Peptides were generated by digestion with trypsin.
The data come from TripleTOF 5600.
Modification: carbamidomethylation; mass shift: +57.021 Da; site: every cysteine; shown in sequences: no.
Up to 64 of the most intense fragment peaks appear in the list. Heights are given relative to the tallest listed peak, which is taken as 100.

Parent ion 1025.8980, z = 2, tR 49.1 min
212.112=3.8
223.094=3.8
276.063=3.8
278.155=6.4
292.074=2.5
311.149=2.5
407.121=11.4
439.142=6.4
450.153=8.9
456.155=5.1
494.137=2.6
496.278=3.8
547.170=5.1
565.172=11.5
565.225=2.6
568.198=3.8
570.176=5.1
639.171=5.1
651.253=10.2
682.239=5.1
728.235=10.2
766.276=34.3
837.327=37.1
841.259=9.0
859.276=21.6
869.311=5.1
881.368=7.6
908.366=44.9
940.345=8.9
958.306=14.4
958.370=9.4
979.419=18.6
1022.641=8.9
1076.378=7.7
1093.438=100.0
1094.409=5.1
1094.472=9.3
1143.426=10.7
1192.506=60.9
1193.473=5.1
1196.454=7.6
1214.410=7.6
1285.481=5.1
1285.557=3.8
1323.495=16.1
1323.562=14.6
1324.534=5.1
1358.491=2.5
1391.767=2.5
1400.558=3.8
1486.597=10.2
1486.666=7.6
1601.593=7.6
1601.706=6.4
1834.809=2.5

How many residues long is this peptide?
Number of residues: 18.

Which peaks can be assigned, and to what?
y2 +MK 278.155 | y5 +DEE 651.253 | y7 +AD 837.327 | y8 +A 908.366 | y9 +A 979.419 | y10 +N 1093.438 | y11 +V 1192.506 | y12 +M 1323.562 | y13 +Y 1486.597 | b4 450.153 | b5 +D 565.172 | b6 +Y 728.235 | b7 +M 859.276 | b10 +VNA 1143.426 | b12 +AA 1285.481 | b5-H2O 547.170 | b7-H2O 841.259 | b8-H2O 940.345 | b11-H2O 1196.454 | internal CD 276.063 | internal SMCD 494.137

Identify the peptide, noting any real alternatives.
#1 ASMCDYMVNAAADDEEMK - 0.99

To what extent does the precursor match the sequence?
Error +1.3 ppm vs. calculated m/z 1025.8967.

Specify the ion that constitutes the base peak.
The peak at m/z 1093.438 is y10: the last 10 residues (NAAADDEEMK), charge 1+.

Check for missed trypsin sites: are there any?
No site was missed.

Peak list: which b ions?
b4, b5, b6, b7, b10 and b12.